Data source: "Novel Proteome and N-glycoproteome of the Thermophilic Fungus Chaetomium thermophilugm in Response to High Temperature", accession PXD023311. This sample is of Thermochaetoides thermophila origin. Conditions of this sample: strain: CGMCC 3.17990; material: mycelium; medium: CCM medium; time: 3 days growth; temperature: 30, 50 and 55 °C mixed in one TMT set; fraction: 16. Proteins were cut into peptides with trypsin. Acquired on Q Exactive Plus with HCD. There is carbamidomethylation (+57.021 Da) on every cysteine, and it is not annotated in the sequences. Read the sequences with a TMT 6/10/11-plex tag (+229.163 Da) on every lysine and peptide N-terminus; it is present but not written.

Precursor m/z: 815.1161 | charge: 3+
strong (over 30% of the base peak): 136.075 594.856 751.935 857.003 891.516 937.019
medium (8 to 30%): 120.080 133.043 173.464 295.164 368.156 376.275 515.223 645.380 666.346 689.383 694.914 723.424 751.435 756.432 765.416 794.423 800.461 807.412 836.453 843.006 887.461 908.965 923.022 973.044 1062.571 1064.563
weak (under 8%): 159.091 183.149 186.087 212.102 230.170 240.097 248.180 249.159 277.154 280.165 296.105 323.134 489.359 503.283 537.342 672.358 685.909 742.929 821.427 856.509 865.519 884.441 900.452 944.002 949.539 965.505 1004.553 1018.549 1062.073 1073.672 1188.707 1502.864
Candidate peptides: {"IKELMN(+0.98)TVGGPLCYIYI": "99%"}
Modifications: deamidation on N6
Precursor mass error: -1.8 ppm
From protein: Tyrosinase copper-binding domain-containing protein (CTHT_0018720, G0S2W4)
Protein positions: 366-382
Protein's organism: Chaetomium thermophilum
Observed mass: 2442.326 Da
Peak identities: y2 at 295.164 | b5 at 1073.672 | b5++ at 537.342 | b6 at 1188.707 | b6++ at 594.856 | b7++ at 645.380 | b8++ at 694.914 | b9++ at 723.424 | b10 at 1502.864 | b10++ at 751.935 | b11++ at 800.461 | b12++ at 857.003 | b13++ at 937.019 | b14++ at 1018.549 | y2-H2O at 277.154 | b8-H2O++ at 685.909 | b10-H2O++ at 742.929 | internal GGP at 212.102 | immonium C(cam) at 133.043 | immonium Y at 136.075 | tag ion at 230.170